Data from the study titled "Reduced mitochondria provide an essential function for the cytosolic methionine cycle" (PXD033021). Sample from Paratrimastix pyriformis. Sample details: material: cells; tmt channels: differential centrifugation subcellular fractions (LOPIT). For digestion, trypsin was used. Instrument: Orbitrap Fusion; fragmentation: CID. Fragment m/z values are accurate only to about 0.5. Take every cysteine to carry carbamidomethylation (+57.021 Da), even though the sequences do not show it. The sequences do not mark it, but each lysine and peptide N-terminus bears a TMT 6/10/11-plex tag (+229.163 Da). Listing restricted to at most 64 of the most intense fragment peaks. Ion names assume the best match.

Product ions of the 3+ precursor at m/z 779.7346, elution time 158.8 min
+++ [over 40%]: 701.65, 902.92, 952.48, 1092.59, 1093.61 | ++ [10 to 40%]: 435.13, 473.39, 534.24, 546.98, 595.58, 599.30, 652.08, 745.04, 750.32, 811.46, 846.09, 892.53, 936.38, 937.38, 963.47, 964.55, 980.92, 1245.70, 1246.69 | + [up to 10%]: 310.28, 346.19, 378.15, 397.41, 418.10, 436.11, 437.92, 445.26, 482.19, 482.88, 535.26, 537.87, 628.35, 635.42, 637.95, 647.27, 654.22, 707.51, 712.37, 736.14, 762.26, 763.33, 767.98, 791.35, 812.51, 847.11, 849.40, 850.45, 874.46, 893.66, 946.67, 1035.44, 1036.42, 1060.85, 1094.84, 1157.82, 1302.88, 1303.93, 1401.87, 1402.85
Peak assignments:
378.15: y3
435.13: y4
534.24: y5
647.27: y6
762.26: y7
849.40: y8
936.38: y9
1035.44: y10
1245.70: y12
628.35: b4
791.35: b5
892.53: b6
963.47: b7
1092.59: b8
546.98: b8(2+)
595.58: b9(2+)
652.08: b10(2+)
1401.87: b11
701.65: b11(2+)
745.04: b12(2+)
846.09: b14(2+)
902.92: b15(2+)
952.48: b16(2+)
980.92: b17(2+)
418.10: y4-17
874.46: b6-18
436.11: y4 iso1
535.26: y5 iso1
763.33: y7 iso1
850.45: y8 iso1
937.38: y9 iso1
964.55: b7 iso1
1093.61: b8 iso1
1246.69: y12 iso1
Top candidate: GILDYTAEPIVSSDIVGCQA
How sure: 99%
Modified residues: only the fixed ones | Formula: C99[13C]4H166N23[15N]O35S | Calculated mass: 2336.1773 Da | Error: +2.0 ppm | Matched intensity: 77% | Backbone bonds with an ion: 14 of 19 | Protein: Glyceraldehyde-3-phosphate dehydrogenase (GAPDH3, A0SNX1) | Position in protein: 286-305 | Measured neutral mass: 2336.182 Da | Termini: one end was not made by the enzyme